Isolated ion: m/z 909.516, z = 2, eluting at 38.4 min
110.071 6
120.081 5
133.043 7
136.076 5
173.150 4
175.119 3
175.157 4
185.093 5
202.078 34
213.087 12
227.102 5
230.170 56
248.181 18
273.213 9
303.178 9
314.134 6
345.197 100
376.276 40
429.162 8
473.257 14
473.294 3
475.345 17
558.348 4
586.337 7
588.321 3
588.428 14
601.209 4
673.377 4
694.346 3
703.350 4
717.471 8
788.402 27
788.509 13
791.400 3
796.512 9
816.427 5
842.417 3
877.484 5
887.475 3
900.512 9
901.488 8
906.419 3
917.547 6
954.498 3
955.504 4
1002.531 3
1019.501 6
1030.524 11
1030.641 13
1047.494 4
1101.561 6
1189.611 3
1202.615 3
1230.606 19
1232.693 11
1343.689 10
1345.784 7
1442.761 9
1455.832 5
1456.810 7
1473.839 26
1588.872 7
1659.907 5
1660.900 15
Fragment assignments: 230.170 is cleaved tag | 345.197 is b1 | 376.276 is y1 | 473.257 is b2 | 475.345 is y2 | 558.348 is a3 | 586.337 is b3 | 588.428 is y3 | 673.377 is b4 | 717.471 is y4 | 788.402 is b5 | 788.509 is y5 | 900.512 is prec-H2O^2+ | 901.488 is b6 | 917.547 is y6 | 1002.531 is a7 | 1030.524 is b7 | 1030.641 is y7 | 1101.561 is b8 | 1202.615 is a9 | 1230.606 is b9 | 1232.693 is y9 | 1343.689 is b10 | 1345.784 is y10 | 1442.761 is b11 | 1455.832 is y11-H2O | 1456.810 is y11-NH3 | 1473.839 is y11
Suggested sequence: [+229.1629]-N[+0.9840]QISDLEAEIVK[+229.1629]
Confidence: 99%
Modified residues: a TMT 6/10/11-plex tag on the N-terminus, deamidation on N1 and a TMT 6/10/11-plex tag on K12
Formula: C74[13C]8H138N16[15N]2O27
Calculated mass: 1817.0188 Da
Share of listed intensity explained: 66%
Protein match: DUF349 domain-containing protein (EU348_14245, A0A411DPI9)
Residues the ladder does not order: none

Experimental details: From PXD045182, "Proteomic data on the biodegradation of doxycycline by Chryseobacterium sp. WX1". Sample species: Chryseobacterium sp. P567. The sample: strain: WX1; material: cells; time: 24 h; medium: doxycycline degradation medium. For digestion, trypsin was used. Measured on Orbitrap Exploris 480 (HCD).